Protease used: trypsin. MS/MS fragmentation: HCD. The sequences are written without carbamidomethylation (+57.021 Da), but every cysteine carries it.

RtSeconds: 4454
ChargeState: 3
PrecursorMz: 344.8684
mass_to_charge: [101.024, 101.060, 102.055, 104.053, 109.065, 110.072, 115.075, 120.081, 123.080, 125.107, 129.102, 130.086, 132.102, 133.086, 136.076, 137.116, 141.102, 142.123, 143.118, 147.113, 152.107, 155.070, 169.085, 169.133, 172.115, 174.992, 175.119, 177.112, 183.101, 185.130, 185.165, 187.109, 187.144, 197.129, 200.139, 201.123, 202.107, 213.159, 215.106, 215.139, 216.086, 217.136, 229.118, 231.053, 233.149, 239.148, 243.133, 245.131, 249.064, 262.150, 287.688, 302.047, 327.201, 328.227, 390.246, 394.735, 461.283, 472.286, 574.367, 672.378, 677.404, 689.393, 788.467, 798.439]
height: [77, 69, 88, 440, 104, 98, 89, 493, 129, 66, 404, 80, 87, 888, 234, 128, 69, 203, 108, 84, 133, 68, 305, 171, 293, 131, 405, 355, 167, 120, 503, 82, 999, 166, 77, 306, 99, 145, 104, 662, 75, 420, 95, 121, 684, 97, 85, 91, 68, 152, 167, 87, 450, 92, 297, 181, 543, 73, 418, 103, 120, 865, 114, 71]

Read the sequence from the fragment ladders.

For precursor m/z 344.8684 and charge 3+: neutral mass 1031.583 Da.

From the C-terminus, the y series, with water plus one proton (19.018) as its origin:
y1 175.119: +156.101 = R
y2 262.150: +87.031 = S
y3 390.246: +128.096 = K
y4 461.283: +71.037 = A
y5 574.367: +113.084 = L/I
y6 689.393: +115.026 = D
y7 788.467: +99.074 = V
How far from the last y ion to MH+? 244.12 = a mass that would fit F + P, or L/I + M

These steps get as far as {244.12}VDLAKSR, leaving the gaps open. I and L are not distinguished.

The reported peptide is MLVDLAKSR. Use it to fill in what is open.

Gap 244.12 -> ML (244.125)
Its calculated mass is 1031.580 Da, and the precursor gives 1031.583.

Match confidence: high
Peaks accounted for: imm M 104.05; y1 175.12; a2 217.14; b2 245.13; y2 262.15; y5(2+) 287.69; y3 390.25; y7(2+) 394.74; y4 461.28; y5 574.37; y6 689.39; y7 788.47